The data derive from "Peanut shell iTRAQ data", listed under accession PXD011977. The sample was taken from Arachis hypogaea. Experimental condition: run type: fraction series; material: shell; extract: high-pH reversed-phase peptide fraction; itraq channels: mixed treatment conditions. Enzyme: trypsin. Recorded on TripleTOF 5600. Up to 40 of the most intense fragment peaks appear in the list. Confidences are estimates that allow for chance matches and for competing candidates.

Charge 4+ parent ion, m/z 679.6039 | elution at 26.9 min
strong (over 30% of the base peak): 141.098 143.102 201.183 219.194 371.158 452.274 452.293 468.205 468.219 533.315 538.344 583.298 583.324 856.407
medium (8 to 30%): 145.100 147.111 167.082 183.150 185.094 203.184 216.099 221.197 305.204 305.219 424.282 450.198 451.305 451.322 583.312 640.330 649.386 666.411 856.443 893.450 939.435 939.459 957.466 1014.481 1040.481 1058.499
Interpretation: [iTRAQ8plex]-FMGTDTTPPGTDPLTNVQSK[iTRAQ8plex] (prob. 90%)
Theoretical neutral mass: 2714.4047 Da; Explained intensity: 43%; Cleavages seen: 9 of 19; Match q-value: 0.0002; Protein match: Alpha/beta hydrolase fold-3 domain-containing protein (Ahy_B10g103517, A0A444X3U8); Location: 28-47; Neutral mass: 2714.386 Da
Fragment ions: 424.282 a1 | 451.322 y1 | 452.274 b1 | 468.205 PPGTD internal | 538.344 y2 | 583.324 b2 | 640.330 b3 | 649.386 y3-NH3 | 666.411 y3 | 856.407 b5 | 939.459 b6-H2O | 957.466 b6 | 1040.481 b7-H2O | 1058.499 b7